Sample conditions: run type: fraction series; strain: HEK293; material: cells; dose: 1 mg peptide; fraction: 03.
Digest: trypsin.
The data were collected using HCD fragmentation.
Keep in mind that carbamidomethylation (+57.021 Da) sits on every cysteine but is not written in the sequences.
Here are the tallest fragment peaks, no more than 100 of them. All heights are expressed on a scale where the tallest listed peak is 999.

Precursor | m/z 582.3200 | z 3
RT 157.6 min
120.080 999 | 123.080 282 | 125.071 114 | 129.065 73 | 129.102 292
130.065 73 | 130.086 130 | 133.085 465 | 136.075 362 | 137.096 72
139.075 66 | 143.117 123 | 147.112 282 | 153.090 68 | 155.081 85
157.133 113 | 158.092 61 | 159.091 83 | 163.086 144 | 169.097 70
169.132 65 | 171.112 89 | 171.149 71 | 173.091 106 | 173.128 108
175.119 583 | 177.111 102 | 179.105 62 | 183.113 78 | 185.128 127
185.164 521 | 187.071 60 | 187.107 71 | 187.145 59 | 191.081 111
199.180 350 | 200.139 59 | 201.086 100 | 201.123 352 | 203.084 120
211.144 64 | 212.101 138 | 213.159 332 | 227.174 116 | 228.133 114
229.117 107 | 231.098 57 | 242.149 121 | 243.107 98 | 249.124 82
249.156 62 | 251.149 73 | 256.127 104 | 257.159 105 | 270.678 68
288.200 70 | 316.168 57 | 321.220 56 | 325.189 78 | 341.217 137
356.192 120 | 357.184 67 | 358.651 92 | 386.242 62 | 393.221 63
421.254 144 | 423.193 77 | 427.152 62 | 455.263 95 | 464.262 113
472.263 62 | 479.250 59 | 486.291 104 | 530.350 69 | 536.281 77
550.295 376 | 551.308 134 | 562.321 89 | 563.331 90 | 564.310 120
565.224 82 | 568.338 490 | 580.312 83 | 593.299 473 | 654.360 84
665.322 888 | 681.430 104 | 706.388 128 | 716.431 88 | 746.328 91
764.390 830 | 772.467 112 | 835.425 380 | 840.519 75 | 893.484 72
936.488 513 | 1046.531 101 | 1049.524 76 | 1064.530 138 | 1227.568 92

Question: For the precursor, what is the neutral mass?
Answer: It comes to 1743.938 Da, via (m/z − 1.00728) × 3.

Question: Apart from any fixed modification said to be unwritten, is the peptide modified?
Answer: Yes, this peptide carries deamidation on Q12.

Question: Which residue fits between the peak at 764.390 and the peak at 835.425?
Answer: For a gap of 71.035, the match is alanine (A), with residue mass 71.037.

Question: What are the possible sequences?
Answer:
- LVQNIIQTAVDQ(deam)FVR 99%

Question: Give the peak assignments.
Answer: 120.080 -> F immonium, 143.117 -> int(AV-CO), 155.081 -> int(TA-H2O), 158.092 -> y1-NH3, 171.112 -> int(AV), 173.091 -> int(TA), 175.119 -> y1, 185.164 -> a2, 199.180 -> int(II-CO), 200.139 -> int(VQ-CO), 213.159 -> b2, 227.174 -> int(II), 228.133 -> int(VQ), 242.149 -> int(IQ), 243.107 -> int(QN), 257.159 -> y2-NH3, 341.217 -> b3, 356.192 -> int(QNI), 421.254 -> y3, 455.263 -> b4, 550.295 -> y4, 568.338 -> b5, 580.312 -> y10-H2O^2, 665.322 -> y5, 681.430 -> b6, 764.390 -> y6, 835.425 -> y7, 1046.531 -> y9-H2O, 1064.530 -> y9